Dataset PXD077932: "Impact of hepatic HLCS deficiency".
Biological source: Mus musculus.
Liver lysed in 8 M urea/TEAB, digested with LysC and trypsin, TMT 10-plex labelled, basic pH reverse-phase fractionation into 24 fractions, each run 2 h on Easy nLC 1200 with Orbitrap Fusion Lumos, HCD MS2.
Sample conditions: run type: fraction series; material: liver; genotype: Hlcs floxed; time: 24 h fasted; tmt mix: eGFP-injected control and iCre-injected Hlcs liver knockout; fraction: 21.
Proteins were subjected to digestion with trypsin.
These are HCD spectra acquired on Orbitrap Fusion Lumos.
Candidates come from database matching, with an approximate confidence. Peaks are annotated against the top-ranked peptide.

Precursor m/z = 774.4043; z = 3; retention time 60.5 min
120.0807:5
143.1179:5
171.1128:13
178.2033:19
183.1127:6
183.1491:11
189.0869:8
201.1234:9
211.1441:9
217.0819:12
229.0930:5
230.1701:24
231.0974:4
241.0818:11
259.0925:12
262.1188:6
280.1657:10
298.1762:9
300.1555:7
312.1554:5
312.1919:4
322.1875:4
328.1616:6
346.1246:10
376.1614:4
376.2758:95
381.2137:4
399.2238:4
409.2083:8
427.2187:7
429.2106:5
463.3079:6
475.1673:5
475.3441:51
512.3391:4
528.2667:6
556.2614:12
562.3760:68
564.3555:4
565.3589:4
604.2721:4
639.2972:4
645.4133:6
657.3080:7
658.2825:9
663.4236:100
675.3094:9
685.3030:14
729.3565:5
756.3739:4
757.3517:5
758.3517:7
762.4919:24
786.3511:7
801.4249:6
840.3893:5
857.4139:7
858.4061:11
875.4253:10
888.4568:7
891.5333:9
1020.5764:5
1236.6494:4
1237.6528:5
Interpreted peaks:
376.2758	y1
475.3441	y2
562.3760	y3
663.4236	y4
762.4919	y5
891.5333	y6
1020.5764	y7
1236.6494	y9
171.1128	b2
300.1555	b3
675.3094	b6
875.4253	b8
645.4133	y4-H2O
429.2106	b4-H2O
658.2825	b6-NH3
756.3739	b7-H2O
757.3517	b7-NH3
857.4139	b8-H2O
858.4061	b8-NH3
143.1179	a2
183.1127	int(VT-H2O)
183.1491	int(PL-CO)
189.0869	int(TS)
201.1234	int(VT)
211.1441	int(PL)
217.0819	int(SE)
229.0930	int(NN)
231.0974	int(EE-CO)
241.0818	int(EE-H2O)
259.0925	int(EE)
262.1188	int(FN)
280.1657	int(VTP-H2O)
298.1762	int(VTP)
312.1919	int(TPL)
328.1616	int(NNV)
346.1246	int(SEE)
376.1614	int(FNN)
399.2238	int(TPLS)
427.2187	int(PLSE)
475.1673	int(SEEE)
556.2614	int(PLSEE)
685.3030	int(PLSEEE)
120.0807	imm(F)
230.1701	tag ion
1237.6528	y9 isotope
Best hit: VAEFNNVTPLSEEEVTSVK(+229.16) 0.99
Modifications: a TMT 6/10/11-plex tag on K19
Chemical formula: C99[13C]4H166N23[15N]O36
Monoisotopic mass: 2320.2001 Da
Matched intensity: 85%
Bond coverage: 12 of 18
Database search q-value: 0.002
Organism: Mus musculus
Precursor neutral mass: 2320.191 Da
Residues the ladder does not order: V1-A2, F4-N6, V7-T8, P9-L10, S11-E12